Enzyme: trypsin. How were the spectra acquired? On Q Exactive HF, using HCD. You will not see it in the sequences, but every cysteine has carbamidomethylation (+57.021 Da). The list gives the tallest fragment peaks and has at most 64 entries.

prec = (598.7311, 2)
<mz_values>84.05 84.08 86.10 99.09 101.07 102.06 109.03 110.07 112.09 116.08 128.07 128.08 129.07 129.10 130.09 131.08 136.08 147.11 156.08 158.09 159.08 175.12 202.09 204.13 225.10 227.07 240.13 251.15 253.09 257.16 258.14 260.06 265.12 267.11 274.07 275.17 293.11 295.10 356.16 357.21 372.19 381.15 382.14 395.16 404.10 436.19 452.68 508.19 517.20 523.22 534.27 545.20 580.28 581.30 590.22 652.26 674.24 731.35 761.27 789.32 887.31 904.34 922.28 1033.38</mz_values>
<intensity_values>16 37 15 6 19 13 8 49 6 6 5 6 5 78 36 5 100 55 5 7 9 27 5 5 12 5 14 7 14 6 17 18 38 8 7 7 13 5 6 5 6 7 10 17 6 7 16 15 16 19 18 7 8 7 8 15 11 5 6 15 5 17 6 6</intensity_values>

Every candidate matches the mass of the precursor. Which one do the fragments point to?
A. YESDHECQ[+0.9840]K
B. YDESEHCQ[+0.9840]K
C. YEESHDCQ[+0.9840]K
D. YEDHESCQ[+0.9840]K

Final answer: D, YEDHESCQ[+0.9840]K.

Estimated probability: 0.95
Peak identities:
* 136.08 = immonium Y
* 129.10 = y1-H2O
* 147.11 = y1
* 110.07 = immonium H
* 265.12 = a2
* 84.08 = immonium K-NH3
* 130.09 = y1-NH3
* 523.22 = y4
* 395.16 = y6(2+)
* 904.34 = y7
* 258.14 = y2-H2O
* 84.05 = immonium E-H2O
* 517.20 = y8(2+)
* 452.68 = y7(2+)
* 508.19 = y8-H2O(2+)
* 789.32 = y6
* 652.26 = y5
* 253.09 = DH internal
* 102.06 = immonium E
* 293.11 = b2
* 225.10 = DH-CO internal
* 674.24 = b5
* 382.14 = EDH internal
* 267.11 = HE internal
* 590.22 = prec-NH3(2+)
* 545.20 = b4
* 436.19 = y3
* 761.27 = b6
* 887.31 = y7-NH3